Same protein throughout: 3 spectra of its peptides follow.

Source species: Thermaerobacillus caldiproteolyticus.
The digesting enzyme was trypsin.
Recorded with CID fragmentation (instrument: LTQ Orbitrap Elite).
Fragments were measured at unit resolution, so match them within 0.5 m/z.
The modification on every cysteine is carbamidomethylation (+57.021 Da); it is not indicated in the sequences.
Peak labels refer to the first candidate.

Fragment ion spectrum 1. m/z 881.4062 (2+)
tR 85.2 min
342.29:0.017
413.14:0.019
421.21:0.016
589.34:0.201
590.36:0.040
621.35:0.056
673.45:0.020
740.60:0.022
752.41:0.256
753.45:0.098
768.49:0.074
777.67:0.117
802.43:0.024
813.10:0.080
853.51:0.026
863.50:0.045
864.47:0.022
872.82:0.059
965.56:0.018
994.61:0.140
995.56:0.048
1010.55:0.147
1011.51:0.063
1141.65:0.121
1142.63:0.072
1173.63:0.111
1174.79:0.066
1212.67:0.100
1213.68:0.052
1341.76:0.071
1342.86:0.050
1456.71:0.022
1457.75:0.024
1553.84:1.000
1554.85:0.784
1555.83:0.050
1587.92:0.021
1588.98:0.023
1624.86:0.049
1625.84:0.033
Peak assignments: {"y12+": 1553.84, "y12+ 13C": 1554.85, "y5+": 752.41, "y4+": 589.34, "b9+": 1010.55, "y7+": 994.61, "y8+": 1141.65, "y12++": 777.67, "b10+": 1173.63, "y9+": 1212.67, "y5+ 13C": 753.45, "y13++": 813.10, "b7+": 768.49, "y8+ 13C": 1142.63, "y10+": 1341.76, "b10+ 13C": 1174.79, "b9+ 13C": 1011.51, "b6+": 621.35, "y9+ 13C": 1213.68, "y10+ 13C": 1342.86, "y13+": 1624.86, "y7+ 13C": 995.56, "y4+ 13C": 590.36, "y13+ 13C": 1625.84, "a8+": 853.51, "y11+ 13C": 1457.75, "b13+ 13C": 1588.98, "y11+": 1456.71, "b13+": 1587.92, "b4+": 421.21}
Sequence: HAPDEAFLEYPMWR
Probability: 99%
Not ruled out: none close

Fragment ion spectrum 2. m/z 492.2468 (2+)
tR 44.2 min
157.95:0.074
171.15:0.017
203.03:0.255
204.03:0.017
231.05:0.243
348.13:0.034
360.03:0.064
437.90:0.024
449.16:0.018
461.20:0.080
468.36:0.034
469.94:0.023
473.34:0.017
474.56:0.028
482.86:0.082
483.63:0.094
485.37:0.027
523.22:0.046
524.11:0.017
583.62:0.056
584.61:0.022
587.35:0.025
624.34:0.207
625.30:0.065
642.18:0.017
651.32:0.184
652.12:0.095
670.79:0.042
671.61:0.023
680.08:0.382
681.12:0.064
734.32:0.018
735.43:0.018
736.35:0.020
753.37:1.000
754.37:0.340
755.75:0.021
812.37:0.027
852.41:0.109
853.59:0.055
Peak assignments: {"y6+": 753.37, "y6+ 13C": 754.37, "a2+": 203.03, "b2+": 231.05, "y5+": 624.34, "y7+": 852.41, "parent-H2O++": 482.86, "y4+": 461.20, "y5+ 13C": 625.30, "b3+": 360.03, "y7+ 13C": 853.59, "b4+": 523.22, "y3+": 348.13, "b4+ 13C": 524.11}
Sequence: MVEYLNSK
Probability: 99%
Not ruled out: none close

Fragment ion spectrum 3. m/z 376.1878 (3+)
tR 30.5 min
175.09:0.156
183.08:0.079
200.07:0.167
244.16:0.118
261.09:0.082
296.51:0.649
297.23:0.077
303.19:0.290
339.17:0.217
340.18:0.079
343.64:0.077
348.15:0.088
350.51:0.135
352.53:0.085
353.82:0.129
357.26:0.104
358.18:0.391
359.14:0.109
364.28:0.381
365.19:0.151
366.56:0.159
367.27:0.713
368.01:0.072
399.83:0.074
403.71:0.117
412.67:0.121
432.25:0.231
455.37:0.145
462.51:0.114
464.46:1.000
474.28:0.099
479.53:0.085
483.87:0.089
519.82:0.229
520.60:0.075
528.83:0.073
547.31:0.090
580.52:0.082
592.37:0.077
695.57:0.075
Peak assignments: {"b3+": 364.28, "y3+": 303.19, "y4+": 432.25, "b6-H2O++": 339.17, "y1+": 175.09, "b7++": 412.67, "b7-H2O++": 403.71, "y5+": 547.31, "b6++": 348.15}
Sequence: HLLDTDEGAR
Probability: 99%
Not ruled out: none close

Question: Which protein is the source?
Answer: Aminopeptidase (HNR31_001884, A0A7W0C037).

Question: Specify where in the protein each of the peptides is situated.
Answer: HAPDEAFLEYPMWR (71-84), MVEYLNSK (198-205), HLLDTDEGAR (303-312).

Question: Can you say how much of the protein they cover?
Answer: 32 of 413 residues (8%).